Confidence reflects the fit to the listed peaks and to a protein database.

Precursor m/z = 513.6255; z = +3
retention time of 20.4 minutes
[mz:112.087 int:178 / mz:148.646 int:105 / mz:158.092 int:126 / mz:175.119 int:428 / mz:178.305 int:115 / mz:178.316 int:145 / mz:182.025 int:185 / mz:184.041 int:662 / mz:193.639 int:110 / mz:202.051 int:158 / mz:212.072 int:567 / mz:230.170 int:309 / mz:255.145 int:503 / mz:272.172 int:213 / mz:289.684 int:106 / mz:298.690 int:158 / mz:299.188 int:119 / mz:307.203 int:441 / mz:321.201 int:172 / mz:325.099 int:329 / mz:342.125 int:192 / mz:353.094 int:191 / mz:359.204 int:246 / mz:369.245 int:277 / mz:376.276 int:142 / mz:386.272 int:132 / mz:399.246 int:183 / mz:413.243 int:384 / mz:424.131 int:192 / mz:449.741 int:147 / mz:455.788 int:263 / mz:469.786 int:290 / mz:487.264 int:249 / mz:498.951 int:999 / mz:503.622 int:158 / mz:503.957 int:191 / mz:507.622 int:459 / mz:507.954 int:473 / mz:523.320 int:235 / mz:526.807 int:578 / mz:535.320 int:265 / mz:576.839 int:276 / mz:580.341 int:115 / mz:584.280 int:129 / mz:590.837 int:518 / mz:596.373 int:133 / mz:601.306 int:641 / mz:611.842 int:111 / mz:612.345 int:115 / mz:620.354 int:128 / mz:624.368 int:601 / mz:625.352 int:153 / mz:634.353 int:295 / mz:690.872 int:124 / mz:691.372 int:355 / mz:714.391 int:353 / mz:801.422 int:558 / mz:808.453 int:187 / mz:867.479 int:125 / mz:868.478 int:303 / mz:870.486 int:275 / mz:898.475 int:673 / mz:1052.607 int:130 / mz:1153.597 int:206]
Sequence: (+229.16)-RPGTPSLNQSPR
Reliability: confident
Other possibilities: none close
PTMs: a TMT 6/10/11-plex tag on the N-terminus
Formula: C62[13C]4H112N21[15N]O20
Monoisotopic mass: 1537.8528 Da
Error: +1.2 ppm
Bonds covered: 9 of 11
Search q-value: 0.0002
Neutral mass: 1537.855 Da
Matched peaks: 112.087 (imm(R-17)) | 158.092 (y1-17) | 175.119 (y1) | 193.639 (b1^2+) | 230.170 (tag ion) | 255.145 (y2-17) | 272.172 (y2) | 321.201 (b4^2+) | 359.204 (y3) | 386.272 (b1) | 413.243 (b6^2+) | 449.741 (y8^2+) | 469.786 (b7^2+) | 487.264 (y4) | 507.622 (prec-18^3+) | 507.954 (prec-17^3+) | 523.320 (b3-17) | 526.807 (b8^2+) | 584.280 (y5-17) | 590.837 (b9^2+) | 601.306 (y5) | 624.368 (b4-17) | 625.352 (b10-18^2+) | 634.353 (b10^2+) | 714.391 (y6) | 801.422 (y7) | 808.453 (b6-17) | 898.475 (y8) | 1052.607 (b8) | 1153.597 (y11)

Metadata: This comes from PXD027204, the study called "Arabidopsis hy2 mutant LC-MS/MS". The sample comes from Arabidopsis thaliana. Recorded for this sample: strain: Col-4; material: seedlings; genotype: wild type; medium: half-strength Murashige and Skoog, 1% sucrose, agar; fraction: 5. The digesting enzyme was trypsin. Mass spectrometer: Orbitrap Fusion Lumos. Fragmentation method: HCD.